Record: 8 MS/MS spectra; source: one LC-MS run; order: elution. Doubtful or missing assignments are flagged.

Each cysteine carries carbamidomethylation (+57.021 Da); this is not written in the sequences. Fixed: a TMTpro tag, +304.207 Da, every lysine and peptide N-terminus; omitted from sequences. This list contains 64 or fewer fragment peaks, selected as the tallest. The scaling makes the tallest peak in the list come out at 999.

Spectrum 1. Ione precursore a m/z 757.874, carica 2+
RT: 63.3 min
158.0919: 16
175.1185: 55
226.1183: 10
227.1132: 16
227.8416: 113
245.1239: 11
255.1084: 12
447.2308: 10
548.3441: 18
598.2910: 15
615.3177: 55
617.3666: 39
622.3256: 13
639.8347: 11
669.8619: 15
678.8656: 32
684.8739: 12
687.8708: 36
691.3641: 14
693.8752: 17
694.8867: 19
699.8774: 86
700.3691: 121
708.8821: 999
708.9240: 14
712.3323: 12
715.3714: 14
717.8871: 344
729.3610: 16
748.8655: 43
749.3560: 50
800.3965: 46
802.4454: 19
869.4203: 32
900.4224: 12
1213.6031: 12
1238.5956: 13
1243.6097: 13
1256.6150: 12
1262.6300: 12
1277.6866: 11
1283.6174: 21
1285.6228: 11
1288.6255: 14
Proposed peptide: SRS(ph)ANPAGAGSR (prob. 98%)
Calculated mass: 1513.7323 Da
Peaks accounted for:
708.8821,p-H3PO4^2
175.1185,y1
615.3177,y7
749.3560,p-NH3^2
800.3965,y9
748.8655,p-H2O^2
617.3666,b3-H3PO4
869.4203,y10-H3PO4
802.4454,b5-H3PO4
548.3441,b2
158.0919,y1-NH3
729.3610,y8
598.2910,y7-NH3
712.3323,y8-NH3
900.4224,b5
245.1239,y2-NH3
447.2308,y5
226.1183,int. PAG

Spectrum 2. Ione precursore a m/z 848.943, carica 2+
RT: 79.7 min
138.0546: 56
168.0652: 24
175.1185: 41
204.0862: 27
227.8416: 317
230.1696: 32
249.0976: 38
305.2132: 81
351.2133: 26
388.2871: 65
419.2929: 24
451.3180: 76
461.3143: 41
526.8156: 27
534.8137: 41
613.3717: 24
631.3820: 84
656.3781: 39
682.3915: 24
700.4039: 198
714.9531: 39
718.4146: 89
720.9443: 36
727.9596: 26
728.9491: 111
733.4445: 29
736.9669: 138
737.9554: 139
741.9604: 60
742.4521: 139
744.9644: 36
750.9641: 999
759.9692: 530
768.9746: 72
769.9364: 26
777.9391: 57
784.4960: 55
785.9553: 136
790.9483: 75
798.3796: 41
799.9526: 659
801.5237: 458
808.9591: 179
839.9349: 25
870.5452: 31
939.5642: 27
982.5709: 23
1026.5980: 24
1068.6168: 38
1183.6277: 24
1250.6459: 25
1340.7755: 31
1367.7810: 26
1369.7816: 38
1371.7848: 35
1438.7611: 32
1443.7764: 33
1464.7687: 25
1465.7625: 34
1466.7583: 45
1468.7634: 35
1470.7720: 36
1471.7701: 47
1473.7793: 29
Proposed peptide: RTS(ph)S(ph)PPRK (prob. 65%); alternatively RT(ph)SS(ph)PPRK (prob. 35%)
The site of the modification is ambiguous.
Peaks accounted for (top candidate):
799.9526,p-H3PO4^2
801.5237,y4
631.3820,b3-H3PO4
305.2132,tag ion
451.3180,y1
784.4960,y4-NH3
461.3143,b1
798.3796,b4-H3PO4
870.5452,y5-H3PO4
351.2133,int. PPR
839.9349,p-H2O^2

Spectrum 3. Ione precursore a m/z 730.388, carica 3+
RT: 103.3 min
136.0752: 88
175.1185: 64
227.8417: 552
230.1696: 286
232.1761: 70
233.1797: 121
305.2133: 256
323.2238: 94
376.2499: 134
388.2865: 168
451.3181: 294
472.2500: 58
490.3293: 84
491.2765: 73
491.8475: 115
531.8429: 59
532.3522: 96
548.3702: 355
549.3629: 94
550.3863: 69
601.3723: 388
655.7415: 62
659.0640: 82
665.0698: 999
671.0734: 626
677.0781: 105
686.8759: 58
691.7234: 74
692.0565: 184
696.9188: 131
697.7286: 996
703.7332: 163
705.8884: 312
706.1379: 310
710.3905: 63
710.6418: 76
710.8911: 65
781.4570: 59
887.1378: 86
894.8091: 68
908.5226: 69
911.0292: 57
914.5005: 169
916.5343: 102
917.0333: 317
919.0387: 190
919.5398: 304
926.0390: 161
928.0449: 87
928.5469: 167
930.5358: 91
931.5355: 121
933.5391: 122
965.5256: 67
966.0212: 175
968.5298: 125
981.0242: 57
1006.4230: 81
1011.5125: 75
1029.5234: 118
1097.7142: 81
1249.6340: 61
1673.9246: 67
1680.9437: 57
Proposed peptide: ARS(ph)PT(ph)DDKVK (prob. 99%)
Calculated mass: 2188.1476 Da
Peaks accounted for:
697.7286,p-H3PO4^3
601.3723,b3-H3PO4
451.3181,y1
305.2133,tag ion
376.2499,b1
696.9188,y7-H3PO4^2
491.8475,y3^2
532.3522,b2
549.3629,y4^2
1097.7142,y4
550.3863,y2

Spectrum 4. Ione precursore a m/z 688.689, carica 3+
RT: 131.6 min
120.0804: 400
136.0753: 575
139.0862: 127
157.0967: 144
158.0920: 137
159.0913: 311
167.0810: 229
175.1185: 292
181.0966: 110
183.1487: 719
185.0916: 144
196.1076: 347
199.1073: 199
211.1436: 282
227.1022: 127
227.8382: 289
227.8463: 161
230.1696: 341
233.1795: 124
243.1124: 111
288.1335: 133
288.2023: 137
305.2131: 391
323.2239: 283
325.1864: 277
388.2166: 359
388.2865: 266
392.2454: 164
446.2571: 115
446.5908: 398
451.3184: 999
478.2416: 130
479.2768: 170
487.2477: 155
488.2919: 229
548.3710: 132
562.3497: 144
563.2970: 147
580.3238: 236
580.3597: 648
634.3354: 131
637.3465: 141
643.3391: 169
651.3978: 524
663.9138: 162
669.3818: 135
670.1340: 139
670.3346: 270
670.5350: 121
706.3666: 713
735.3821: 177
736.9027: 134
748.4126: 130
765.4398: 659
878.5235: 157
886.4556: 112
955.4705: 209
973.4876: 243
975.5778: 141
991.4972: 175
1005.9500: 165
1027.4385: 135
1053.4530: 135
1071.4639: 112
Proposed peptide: SSTGS(ph)PTSPLNAEK (prob. 95%)
Calculated mass: 2063.0433 Da
Peaks accounted for:
451.3184,y1
706.3666,b5-H3PO4
765.4398,y4
580.3597,y2
651.3978,y3
305.2131,tag ion
325.1864,int. PLN
580.3238,b3
488.2919,y6^2
991.4972,b8-H3PO4
479.2768,b2
392.2454,b1
878.5235,y5
562.3497,y2-H2O
975.5778,y6
637.3465,b4
748.4126,y4-NH3
1071.4639,b8-H2O

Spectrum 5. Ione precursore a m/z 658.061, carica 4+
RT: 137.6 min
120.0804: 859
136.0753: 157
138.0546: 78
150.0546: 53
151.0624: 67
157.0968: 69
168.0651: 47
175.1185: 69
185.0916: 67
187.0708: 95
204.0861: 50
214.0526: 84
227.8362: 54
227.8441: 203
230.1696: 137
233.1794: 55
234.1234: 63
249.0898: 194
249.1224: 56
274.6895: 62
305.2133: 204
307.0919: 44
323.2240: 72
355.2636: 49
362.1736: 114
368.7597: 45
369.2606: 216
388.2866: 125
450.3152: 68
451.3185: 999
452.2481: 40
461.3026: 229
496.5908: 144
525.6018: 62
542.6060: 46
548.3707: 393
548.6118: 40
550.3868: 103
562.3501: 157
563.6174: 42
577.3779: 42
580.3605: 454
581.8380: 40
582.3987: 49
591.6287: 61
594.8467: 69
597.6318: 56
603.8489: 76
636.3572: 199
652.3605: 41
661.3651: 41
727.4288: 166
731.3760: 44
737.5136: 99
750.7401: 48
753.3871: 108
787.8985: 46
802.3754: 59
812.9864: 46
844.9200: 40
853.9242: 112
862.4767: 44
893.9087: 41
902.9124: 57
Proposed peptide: KPSTS(ph)DDS(ph)DSNFEK (prob. 50%); alternatively KPST(ph)SDDS(ph)DSNFEK (prob. 25%); alternatively KPSTS(ph)DDSDS(ph)NFEK (prob. 10%)
The site of the modification is ambiguous.
Peaks accounted for (top candidate):
451.3185,y1
120.0804,imm(F)
580.3605,y2
461.3026,b3^2
369.2606,b1^2
305.2133,tag ion
727.4288,y3
562.3501,y2-H2O
737.5136,b1
603.8489,b6-H3PO4^2
157.0968,int. PS-CO
185.0916,int. PS
802.3754,b9-H3PO4^2
902.9124,b11-H3PO4^2
661.3651,b7-H3PO4^2

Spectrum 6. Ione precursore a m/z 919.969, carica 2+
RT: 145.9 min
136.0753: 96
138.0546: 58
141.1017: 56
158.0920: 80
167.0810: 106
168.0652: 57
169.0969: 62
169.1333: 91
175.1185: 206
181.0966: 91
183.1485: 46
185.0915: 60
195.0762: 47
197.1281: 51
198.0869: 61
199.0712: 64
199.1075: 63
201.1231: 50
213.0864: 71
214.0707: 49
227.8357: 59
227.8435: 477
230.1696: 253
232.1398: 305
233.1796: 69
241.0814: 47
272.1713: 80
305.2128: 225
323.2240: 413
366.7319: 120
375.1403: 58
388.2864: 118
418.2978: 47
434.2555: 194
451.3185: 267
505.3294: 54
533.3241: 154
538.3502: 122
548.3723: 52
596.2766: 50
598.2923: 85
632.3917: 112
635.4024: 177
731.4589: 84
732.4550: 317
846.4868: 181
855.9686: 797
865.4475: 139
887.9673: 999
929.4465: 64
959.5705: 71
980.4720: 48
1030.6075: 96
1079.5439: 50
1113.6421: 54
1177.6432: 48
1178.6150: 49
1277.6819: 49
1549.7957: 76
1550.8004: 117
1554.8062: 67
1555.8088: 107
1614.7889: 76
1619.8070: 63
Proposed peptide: EVVVDLAM(ox)PM(ox)ADGR (prob. 99%)
Calculated mass: 1837.9239 Da
Peaks accounted for:
887.9673,p-CH4SO^2
232.1398,y2
305.2128,tag ion
175.1185,y1
434.2555,b1
846.4868,b5
533.3241,b2
632.3917,b3
1030.6075,b7
598.2923,y6-CH4SO
731.4589,b4
158.0920,y1-NH3
959.5705,b6
929.4465,y9-CH4SO
505.3294,a2
1113.6421,b8-CH4SO
1177.6432,b8

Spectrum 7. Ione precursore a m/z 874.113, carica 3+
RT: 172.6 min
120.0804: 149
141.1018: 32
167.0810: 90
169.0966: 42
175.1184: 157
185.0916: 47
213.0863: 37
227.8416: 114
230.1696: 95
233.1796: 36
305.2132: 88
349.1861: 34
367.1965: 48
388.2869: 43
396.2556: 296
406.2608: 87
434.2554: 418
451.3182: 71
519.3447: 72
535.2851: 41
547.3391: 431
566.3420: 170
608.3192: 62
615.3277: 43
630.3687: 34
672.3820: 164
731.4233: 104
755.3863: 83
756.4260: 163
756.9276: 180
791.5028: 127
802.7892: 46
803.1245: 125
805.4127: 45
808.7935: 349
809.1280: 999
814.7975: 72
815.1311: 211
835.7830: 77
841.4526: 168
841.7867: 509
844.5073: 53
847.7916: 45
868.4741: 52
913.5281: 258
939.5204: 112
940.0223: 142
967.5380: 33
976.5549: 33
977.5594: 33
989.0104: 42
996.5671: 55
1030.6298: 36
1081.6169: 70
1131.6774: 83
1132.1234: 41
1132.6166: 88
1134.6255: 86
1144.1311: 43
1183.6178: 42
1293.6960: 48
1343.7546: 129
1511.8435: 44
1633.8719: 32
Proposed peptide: ELPSLS(ph)PAPDTGLS(ph)PSKR (prob. 95%)
Calculated mass: 2619.3207 Da
Peaks accounted for:
547.3391,b2
434.2554,b1
396.2556,y4^2
913.5281,b6-H3PO4
756.9276,y12-H3PO4^2+i
566.3420,y8-H3PO4^2
841.4526,p-H3PO4^3
672.3820,y10-H3PO4^2
756.4260,y12-H3PO4^2
175.1184,y1
1343.7546,y10-H3PO4
791.5028,y4
731.4233,b4
167.0810,int. PS-H2O
305.2132,tag ion
406.2608,a1
1131.6774,y8-H3PO4
519.3447,a2
1081.6169,b8-H3PO4
844.5073,b5
1293.6960,b10-H3PO4
185.0916,int. PS
805.4127,y12^2
1511.8435,y12-H3PO4
615.3277,y8^2
169.0966,int. PA
213.0863,int. PD
1030.6298,y7-H3PO4
141.1018,int. PA-CO

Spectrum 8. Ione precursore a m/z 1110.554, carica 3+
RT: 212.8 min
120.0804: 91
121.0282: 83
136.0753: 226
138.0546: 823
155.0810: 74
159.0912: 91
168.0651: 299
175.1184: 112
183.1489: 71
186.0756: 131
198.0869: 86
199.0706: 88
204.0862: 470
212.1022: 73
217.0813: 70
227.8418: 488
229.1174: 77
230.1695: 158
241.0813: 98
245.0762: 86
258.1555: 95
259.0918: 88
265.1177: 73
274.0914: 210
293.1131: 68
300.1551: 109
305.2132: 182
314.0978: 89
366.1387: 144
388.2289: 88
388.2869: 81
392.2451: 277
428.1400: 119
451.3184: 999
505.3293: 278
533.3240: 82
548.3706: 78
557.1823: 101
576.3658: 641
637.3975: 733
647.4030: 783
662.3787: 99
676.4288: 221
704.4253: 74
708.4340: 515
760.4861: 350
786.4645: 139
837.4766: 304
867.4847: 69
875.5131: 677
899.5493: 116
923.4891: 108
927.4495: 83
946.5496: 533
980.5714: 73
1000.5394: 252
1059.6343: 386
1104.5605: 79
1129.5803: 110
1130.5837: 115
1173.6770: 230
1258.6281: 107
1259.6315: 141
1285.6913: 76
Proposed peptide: IDGPVIS(ph)ESTPIAETIM(ox)ASSNESLVVNR (prob. 70%); alternatively IDGPVISEST(ph)PIAETIM(ox)ASSNESLVVNR (prob. 10%); alternatively IDGPVISES(ph)TPIAETIM(ox)ASSNESLVVNR (prob. 10%); alternatively anything else (prob. 10%)
The site of the modification is ambiguous.
Peaks accounted for (top candidate):
505.3293,a2
305.2132,tag ion
1259.6315,y12-CH4SO+i
786.4645,b5
899.5493,b6
175.1184,y1
1258.6281,y12-CH4SO
388.2289,y3
533.3240,b2
1104.5605,y10
1285.6913,b10-H3PO4

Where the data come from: The sample comes from Homo sapiens. The digesting enzyme was trypsin. MS2 fragmentation method: HCD.